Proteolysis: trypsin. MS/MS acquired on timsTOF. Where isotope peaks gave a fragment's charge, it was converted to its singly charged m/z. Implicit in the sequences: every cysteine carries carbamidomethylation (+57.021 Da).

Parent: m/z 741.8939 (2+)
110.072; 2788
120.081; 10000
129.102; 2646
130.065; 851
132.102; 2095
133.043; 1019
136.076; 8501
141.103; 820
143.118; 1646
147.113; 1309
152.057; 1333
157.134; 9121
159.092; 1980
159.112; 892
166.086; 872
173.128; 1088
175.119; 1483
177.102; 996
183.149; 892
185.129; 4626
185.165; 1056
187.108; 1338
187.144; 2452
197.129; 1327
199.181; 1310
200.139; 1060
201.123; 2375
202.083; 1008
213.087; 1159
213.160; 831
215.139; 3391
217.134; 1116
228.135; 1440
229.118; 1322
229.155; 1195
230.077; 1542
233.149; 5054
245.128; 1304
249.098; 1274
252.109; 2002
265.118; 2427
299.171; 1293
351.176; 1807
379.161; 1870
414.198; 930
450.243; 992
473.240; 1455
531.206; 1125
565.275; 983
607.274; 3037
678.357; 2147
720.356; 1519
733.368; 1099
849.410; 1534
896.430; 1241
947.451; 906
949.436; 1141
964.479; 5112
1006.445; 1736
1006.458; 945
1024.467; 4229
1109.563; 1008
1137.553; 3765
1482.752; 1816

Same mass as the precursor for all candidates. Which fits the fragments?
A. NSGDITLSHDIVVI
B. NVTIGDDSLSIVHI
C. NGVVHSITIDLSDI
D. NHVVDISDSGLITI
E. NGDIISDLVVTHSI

D = NHVVDISDSGLITI. Count of matched b and y ions: 2 for A, 1 for B, 1 for C, 9 for D and 1 for E.

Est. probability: 0.99
Ion assignments:
- imm(H), 110.072
- y1, 132.102
- y2-H2O, 215.139
- y2, 233.149
- b2, 252.109
- b3, 351.176
- b4, 450.243
- b5, 565.275
- b6, 678.357
- b9-H2O, 949.436
- b10-H2O, 1006.458
- b10, 1024.467
- a11, 1109.563
- b11, 1137.553